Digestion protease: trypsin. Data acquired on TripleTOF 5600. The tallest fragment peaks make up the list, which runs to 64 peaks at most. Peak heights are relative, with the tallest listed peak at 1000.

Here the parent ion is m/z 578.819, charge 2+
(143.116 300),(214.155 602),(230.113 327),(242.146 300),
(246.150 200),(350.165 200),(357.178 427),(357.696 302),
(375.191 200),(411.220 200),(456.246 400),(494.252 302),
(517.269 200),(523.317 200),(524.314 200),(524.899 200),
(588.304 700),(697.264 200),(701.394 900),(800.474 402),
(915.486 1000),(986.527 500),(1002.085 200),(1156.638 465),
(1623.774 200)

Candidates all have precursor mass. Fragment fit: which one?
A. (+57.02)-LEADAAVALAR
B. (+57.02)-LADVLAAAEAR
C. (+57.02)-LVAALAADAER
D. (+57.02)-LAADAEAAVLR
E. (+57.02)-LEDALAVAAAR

Candidate B, (+57.02)-LADVLAAAEAR. Count the b and y ions that match: 1 for A, 10 for B, 2 for C, 3 for D and 1 for E.

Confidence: good
Fragment ions:
a1: 143.12
a2: 214.16
b2: 242.15
b3: 357.18
y3: 375.19
b4: 456.25
y5: 517.27
y6: 588.30
y7: 701.39
y8: 800.47
y9: 915.49
y10: 986.53
p: 1156.64